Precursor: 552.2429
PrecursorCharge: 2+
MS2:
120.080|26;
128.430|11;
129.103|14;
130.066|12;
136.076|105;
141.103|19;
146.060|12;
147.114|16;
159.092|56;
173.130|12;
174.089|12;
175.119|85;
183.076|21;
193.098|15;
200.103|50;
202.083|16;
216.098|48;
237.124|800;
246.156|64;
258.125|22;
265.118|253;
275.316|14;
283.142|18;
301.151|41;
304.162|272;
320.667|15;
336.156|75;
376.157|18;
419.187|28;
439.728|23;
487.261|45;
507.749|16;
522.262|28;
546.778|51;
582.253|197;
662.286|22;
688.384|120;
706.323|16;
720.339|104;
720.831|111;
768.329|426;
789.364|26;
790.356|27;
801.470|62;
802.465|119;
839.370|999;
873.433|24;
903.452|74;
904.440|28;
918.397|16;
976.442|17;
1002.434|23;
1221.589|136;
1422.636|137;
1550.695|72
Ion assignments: y1 175.12, y2 304.16, y3 419.19, y4 582.25, y5 768.33, y6 839.37, y7 1002.43, b2 265.12, b3 336.16, y5-NH3^2 376.16, a2 237.12, int AW 258.13, imm Y 136.08, imm W 159.09
Peptide: TYAWYDER 0.99
Formula: C51H66N12O16; Monoisotopic mass: 1102.4720 Da; Precursor error: -0.7 ppm; Explained intensity: 66%; Bond coverage: 7 of 7; Order taken from the database: none

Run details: Species in the dataset: Spodoptera frugiperda and Trichoplusia ni. Conditions of this sample: strain: High Five; material: cells; extract: tryptic peptides, high pH reversed-phase prefractionated; method: MaxQuant Andromeda peak list, HCD FTMS. Digest: trypsin. Fragments with a clear isotope pattern were recalculated as singly charged ions.